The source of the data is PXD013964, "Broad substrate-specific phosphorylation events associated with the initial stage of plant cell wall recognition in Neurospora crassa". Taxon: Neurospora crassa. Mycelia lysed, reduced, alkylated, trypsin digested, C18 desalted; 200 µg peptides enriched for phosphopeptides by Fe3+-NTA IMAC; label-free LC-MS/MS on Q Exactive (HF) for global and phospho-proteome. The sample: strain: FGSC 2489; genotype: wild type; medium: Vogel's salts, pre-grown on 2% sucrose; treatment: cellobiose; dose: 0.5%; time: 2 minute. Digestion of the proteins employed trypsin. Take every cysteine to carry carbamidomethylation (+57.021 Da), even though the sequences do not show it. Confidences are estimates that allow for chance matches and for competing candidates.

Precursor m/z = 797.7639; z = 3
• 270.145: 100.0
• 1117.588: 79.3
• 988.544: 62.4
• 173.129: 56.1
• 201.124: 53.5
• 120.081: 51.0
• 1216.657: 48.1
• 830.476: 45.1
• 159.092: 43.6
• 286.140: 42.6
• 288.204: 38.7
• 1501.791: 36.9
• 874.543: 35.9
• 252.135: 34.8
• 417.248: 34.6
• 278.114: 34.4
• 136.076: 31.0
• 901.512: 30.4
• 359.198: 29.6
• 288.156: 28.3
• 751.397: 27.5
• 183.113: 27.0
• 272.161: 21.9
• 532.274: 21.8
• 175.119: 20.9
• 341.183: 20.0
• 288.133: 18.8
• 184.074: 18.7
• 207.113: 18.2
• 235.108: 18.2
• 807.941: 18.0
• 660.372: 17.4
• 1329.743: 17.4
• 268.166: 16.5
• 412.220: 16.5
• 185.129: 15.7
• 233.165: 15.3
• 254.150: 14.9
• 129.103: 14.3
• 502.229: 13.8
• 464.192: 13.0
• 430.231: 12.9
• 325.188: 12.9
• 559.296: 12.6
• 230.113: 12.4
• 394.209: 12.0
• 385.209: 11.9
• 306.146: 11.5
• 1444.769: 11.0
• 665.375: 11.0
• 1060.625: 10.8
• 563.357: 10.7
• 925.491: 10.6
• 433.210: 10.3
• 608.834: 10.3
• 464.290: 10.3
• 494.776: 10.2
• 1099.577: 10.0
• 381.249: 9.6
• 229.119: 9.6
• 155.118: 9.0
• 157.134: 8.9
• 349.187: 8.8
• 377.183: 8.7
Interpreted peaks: 175.119 y1, 288.204 y2, 417.248 y3, 532.274 y4, 660.372 y5, 830.476 y7, 901.512 y8, 988.544 y9, 494.776 y9^2, 1117.588 y10, 559.296 y10^2, 1216.657 y11, 608.834 y11^2, 1329.743 y12, 665.375 y12^2, 1444.769 y13, 1501.791 y14, 751.397 y14^2, 807.941 y15^2, 201.124 b2, 288.156 b3, 1099.577 y10-H2O, 183.113 b2-H2O, 270.145 b3-H2O, 173.129 a2, 157.134 int LA-CO, 185.129 int LA, 207.113 int SF-CO, 229.119 int DL, 230.113 int AAS, 235.108 int SF, 254.150 int SLA-H2O, 272.161 int SLA, 286.140 int IGD, 288.133 int ASF-H2O, 306.146 int ASF, 377.183 int AASF, 385.209 int GDLV, 433.210 int FIGD, 120.081 immonium F
ID: ISSLAASFIGDLVESAGLKDELR
Match confidence: 98%
Modifications: none
Formula: C105H175N27O36
Calculated monoisotopic mass: 2390.2693 Da
Precursor error: +0.2 ppm
Matched intensity: 71%
Bond coverage: 16 of 22
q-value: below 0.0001
Source protein: Phosphoacetylglucosamine mutase (NCU07458, Q7SD48)
Residues: 312-334
Organism: Neurospora crassa
Measured neutral mass: 2390.270 Da